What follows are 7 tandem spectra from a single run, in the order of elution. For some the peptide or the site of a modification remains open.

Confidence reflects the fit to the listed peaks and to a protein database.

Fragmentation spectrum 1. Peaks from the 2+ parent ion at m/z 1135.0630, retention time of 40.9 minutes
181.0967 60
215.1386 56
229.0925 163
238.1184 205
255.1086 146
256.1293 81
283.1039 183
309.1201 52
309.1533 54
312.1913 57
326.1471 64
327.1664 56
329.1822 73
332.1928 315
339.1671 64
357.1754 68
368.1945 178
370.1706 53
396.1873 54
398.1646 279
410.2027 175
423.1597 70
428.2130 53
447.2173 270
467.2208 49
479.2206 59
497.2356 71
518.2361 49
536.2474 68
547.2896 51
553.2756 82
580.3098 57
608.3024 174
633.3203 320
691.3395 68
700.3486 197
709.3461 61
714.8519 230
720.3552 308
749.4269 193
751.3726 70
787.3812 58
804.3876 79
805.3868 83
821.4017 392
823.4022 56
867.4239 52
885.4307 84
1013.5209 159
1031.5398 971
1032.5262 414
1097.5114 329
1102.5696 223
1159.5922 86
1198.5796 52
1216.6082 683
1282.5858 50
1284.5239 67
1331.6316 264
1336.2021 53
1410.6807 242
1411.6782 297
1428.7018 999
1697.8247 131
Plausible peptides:
1. ANGGLTGPTAPN[+0.9840]GGAPLTSSVDGQK picked at isotope +1: 90%
Backbone bonds with an ion: 13 of 24 | Protein: Soluble NSF attachment protein, SNAP family protein (LMXM_02_0310, E9AJJ4)
Annotated peaks: 215.1386 = int(LT), 229.0925 = int(NGG), 238.1184 = int(TGP-H2O), 256.1293 = int(TGP), 283.1039 = b4-NH3, 312.1913 = int(PLT), 327.1664 = int(GPTA), 329.1822 = int(GGLT), 332.1928 = y3, 357.1754 = int(TGPT), 396.1873 = b5-NH3, 398.1646 = int(PN[+0.9840]GGA), 447.2173 = y4, 497.2356 = b6-NH3, 553.2756 = b7-H2O, 580.3098 = y12²⁺, 633.3203 = y6, 714.8519 = y15²⁺, 720.3552 = y7, 751.3726 = b9-H2O, 804.3876 = y8-NH3, 805.3868 = y8-NH3 iso1, 821.4017 = y8, 823.4022 = b10-NH3, 1013.5209 = y22²⁺, 1031.5398 = y10, 1102.5696 = y11, 1159.5922 = y12, 1216.6082 = y13, 1331.6316 = y14, 1410.6807 = y15-H2O, 1411.6782 = y15-NH3, 1428.7018 = y15, 1697.8247 = y18

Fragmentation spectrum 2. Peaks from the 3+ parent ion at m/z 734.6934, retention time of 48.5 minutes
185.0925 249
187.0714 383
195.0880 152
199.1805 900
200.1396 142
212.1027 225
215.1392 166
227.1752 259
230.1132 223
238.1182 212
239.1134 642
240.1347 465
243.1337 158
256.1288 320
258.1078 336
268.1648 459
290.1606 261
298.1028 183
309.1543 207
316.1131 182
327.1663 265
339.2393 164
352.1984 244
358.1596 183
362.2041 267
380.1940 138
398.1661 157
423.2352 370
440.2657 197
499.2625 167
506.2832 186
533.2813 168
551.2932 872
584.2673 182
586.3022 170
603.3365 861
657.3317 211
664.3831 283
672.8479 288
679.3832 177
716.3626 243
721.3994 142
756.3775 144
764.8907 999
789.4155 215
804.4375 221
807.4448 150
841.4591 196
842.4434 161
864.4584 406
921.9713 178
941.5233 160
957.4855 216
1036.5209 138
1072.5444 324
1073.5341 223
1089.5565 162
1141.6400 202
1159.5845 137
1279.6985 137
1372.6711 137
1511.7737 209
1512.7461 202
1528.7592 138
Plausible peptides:
1. EAPSSSSPVAEGELAWPPPHR picked at isotope +1: 80%
Annotated peaks: 506.2832 = y4, 603.3365 = y5, 789.4155 = y6, 1036.5209 = y20²⁺

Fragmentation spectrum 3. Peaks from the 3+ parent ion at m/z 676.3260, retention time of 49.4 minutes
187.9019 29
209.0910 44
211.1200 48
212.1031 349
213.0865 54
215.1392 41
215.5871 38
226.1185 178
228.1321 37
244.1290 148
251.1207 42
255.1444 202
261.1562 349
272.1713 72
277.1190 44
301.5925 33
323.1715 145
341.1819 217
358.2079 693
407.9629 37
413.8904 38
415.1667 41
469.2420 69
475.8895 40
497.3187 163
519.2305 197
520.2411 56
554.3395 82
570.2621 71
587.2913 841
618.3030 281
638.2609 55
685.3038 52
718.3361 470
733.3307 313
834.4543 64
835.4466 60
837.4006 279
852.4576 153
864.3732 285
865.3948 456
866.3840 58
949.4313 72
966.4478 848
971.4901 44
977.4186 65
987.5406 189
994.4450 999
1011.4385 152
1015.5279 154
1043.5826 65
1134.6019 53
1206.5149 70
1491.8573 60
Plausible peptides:
1. RLVQGPNSYFMDVSC[+57.0215]PR picked at isotope +1: 99%
Backbone bonds with an ion: 9 of 16 | Protein: 40S ribosomal protein S27-1 (LMXM_36_3750, E9ATF7)
Annotated peaks: 255.1444 = y2-NH3, 272.1713 = y2, 497.3187 = b4, 519.2305 = y4, 554.3395 = b5, 618.3030 = y5, 733.3307 = y6, 834.4543 = b8-H2O, 835.4466 = b8-NH3, 852.4576 = b8, 864.3732 = y7, 987.5406 = a9, 1011.4385 = y8, 1015.5279 = b9

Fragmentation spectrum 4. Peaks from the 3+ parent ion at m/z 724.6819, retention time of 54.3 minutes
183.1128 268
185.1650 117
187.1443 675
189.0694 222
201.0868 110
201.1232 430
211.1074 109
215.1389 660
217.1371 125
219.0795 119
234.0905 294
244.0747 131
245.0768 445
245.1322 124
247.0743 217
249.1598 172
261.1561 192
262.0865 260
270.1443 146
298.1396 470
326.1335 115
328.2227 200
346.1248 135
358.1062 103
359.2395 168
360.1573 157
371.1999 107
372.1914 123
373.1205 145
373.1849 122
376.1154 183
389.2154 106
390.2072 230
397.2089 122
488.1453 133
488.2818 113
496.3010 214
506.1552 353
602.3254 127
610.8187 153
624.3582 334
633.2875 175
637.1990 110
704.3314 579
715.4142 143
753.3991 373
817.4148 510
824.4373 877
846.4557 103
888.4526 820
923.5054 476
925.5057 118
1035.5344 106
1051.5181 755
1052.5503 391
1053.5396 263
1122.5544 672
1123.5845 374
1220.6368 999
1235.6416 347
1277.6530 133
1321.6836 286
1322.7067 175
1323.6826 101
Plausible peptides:
1. C[+57.0215]TEDMLVTPAEVAEQHALR picked at isotope +2: 99%
Backbone bonds with an ion: 13 of 18 | Protein: Paraflagellar rod protein (LMXM_07_0310, E9AL41)
Annotated peaks: 234.0905 = a2, 244.0747 = b2-H2O, 262.0865 = b2, 270.1443 = int(TPA), 298.1396 = int(PAE), 346.1248 = int(TED), 358.1062 = int(EDM-H2O), 359.2395 = y3, 360.1573 = int(DML), 373.1205 = b3-H2O, 376.1154 = int(EDM), 397.2089 = int(PAEV), 488.1453 = b4-H2O, 496.3010 = y4, 506.1552 = b4, 610.8187 = y11²⁺, 624.3582 = y5, 637.1990 = b5, 753.3991 = y6, 824.4373 = y7, 923.5054 = y8, 1052.5503 = y9, 1123.5845 = y10, 1220.6368 = y11, 1321.6836 = y12

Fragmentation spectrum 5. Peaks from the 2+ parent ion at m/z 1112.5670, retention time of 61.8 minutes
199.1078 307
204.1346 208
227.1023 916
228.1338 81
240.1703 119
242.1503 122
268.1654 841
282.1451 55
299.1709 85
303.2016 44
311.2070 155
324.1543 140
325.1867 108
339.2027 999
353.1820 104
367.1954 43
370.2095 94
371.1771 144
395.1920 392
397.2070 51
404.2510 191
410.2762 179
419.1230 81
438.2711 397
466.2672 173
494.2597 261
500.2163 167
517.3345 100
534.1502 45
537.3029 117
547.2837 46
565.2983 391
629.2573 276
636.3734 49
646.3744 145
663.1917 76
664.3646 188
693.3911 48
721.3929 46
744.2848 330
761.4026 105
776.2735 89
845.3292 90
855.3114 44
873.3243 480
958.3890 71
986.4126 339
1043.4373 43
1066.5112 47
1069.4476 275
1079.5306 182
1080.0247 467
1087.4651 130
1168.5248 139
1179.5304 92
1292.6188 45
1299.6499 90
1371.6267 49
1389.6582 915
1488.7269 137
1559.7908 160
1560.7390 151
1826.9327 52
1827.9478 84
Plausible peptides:
1. GIPEPAVAVPLC[+57.0215]EEDEITVGK picked at isotope +1: 99%
Backbone bonds with an ion: 15 of 20 | Protein: Rib72 protein-like protein (LMXM_36_6380, E9AU74)
Annotated peaks: 204.1346 = y2, 240.1703 = a3, 242.1503 = int(AVA), 268.1654 = b3, 303.2016 = y3, 324.1543 = int(PEP), 339.2027 = int(PAVA), 371.1771 = int(PLC[+57.0215]), 395.1920 = int(PEPA), 397.2070 = b4, 404.2510 = y4, 419.1230 = int(C[+57.0215]EE), 438.2711 = int(PAVAV), 466.2672 = a5, 494.2597 = b5, 500.2163 = int(PLC[+57.0215]E), 517.3345 = y5, 534.1502 = int(C[+57.0215]EED), 537.3029 = a6, 547.2837 = b6-H2O, 565.2983 = b6, 629.2573 = int(PLC[+57.0215]EE), 636.3734 = a7, 646.3744 = y6, 664.3646 = b7, 744.2848 = int(PLC[+57.0215]EED), 761.4026 = y7, 1179.5304 = y10, 1292.6188 = y11, 1371.6267 = y12-H2O, 1389.6582 = y12, 1488.7269 = y13, 1559.7908 = y14, 1826.9327 = y17, 1827.9478 = y17 iso1

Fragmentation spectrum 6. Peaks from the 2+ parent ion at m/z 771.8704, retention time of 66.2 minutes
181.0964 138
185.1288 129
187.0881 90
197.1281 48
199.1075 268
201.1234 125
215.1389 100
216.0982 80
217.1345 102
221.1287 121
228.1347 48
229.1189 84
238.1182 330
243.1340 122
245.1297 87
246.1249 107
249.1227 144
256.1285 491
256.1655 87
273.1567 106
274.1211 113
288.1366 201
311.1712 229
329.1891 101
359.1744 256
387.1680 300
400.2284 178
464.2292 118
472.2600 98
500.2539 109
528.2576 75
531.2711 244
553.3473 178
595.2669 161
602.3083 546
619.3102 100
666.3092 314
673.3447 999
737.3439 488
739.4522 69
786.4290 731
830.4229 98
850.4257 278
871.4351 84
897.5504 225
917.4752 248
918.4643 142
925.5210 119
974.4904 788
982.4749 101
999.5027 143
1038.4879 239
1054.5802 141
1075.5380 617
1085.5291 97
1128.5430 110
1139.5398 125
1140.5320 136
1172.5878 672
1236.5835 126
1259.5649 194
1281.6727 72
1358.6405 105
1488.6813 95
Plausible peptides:
1. GTFPTGMLAAMAAM[+15.9949]R picked at isotope +1: 95%
Backbone bonds with an ion: 8 of 14 | Protein: Mitochondrial phosphate transporter (LMXM_34_4430, E9B6X2)
Annotated peaks: 288.1366 = b3-H2O, 400.2284 = y4-CH4SO, 464.2292 = y4, 531.2711 = y5-CH4SO, 595.2669 = y5, 602.3083 = y6-CH4SO, 666.3092 = y6, 673.3447 = y7-CH4SO, 737.3439 = y7, 786.4290 = y8-CH4SO, 850.4257 = y8, 917.4752 = y9-CH4SO, 974.4904 = y10-CH4SO, 1038.4879 = y10, 1075.5380 = y11-CH4SO, 1139.5398 = y11, 1172.5878 = y12-CH4SO, 1236.5835 = y12

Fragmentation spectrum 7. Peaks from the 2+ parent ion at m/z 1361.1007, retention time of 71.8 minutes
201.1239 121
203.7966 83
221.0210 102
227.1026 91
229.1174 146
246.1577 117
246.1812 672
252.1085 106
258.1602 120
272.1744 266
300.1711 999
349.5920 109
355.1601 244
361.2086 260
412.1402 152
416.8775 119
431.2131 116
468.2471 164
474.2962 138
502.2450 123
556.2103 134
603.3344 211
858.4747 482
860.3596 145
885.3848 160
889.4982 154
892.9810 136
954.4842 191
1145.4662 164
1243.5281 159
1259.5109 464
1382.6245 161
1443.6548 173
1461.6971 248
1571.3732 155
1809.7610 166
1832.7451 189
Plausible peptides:
1. LWMAESEC[+57.0215]HNPDTMEWVEIDVK picked at isotope +2: 90%
Backbone bonds with an ion: 8 of 21 | Protein: Uncharacterized protein (LMXM_22_0730, E9AVQ7)
Annotated peaks: 201.1239 = int(VE-CO), 229.1174 = int(VE), 246.1812 = y2, 252.1085 = int(HN), 272.1744 = a2, 300.1711 = b2, 361.2086 = y3, 412.1402 = int(C[+57.0215]HN), 431.2131 = b3, 474.2962 = y4, 502.2450 = b4, 603.3344 = y5, 1461.6971 = y12

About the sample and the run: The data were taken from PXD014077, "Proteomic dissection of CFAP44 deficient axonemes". The sample material stems from Leishmania mexicana MHOM/GT/2001/U1103. Conditions of this sample: strain: MHOM/GT/2001/U1103 Cas9 T7; material: flagellar skeletons (axonemes) of promastigotes; genotype: parental (Cas9 T7); extract: detergent- and salt-insoluble flagellar skeleton fraction. Protease used: trypsin. Acquisition details: instrument Q Exactive, fragmentation HCD.